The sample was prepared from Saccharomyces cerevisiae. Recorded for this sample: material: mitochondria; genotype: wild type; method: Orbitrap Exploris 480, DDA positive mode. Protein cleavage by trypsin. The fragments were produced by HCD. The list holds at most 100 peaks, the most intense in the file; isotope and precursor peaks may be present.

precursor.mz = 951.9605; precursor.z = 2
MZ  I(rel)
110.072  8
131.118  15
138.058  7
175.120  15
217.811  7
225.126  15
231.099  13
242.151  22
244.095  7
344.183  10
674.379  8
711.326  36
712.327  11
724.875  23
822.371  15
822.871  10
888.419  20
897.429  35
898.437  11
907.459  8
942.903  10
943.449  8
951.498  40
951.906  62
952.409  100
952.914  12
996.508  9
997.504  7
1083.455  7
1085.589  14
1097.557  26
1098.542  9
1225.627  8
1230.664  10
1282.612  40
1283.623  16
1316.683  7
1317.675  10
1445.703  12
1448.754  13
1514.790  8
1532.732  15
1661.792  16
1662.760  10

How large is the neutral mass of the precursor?
First m/z − 1.00728, then × 2: 1901.906 Da.

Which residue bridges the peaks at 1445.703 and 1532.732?
Subtraction gives 87.029, which matches the residue mass of serine (S) (87.032).

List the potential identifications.
LQESYGQTVSVGGMGFSR [firm, 99%]

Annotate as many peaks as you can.
y1 = 175.120 | b2-NH3 = 225.126 | b2 = 242.151 | y7 = 711.326 | y7 13C = 712.327 | y16-H2O 2+ = 822.371 | y16-H2O 2+ 13C = 822.871 | y9 = 897.429 | y9 13C = 898.437 | precursor-NH3 2+ = 943.449 | y10 = 996.508 | y10 13C = 997.504 | y11 = 1097.557 | y12 = 1225.627 | y13 = 1282.612 | y13 13C = 1283.623 | y14 = 1445.703 | y15 = 1532.732 | y16 = 1661.792

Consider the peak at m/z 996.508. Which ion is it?
Ion: y10. m/z: 996.508. Corresponds to the last 10 residues (VSVGGMGFSR), charge 1+.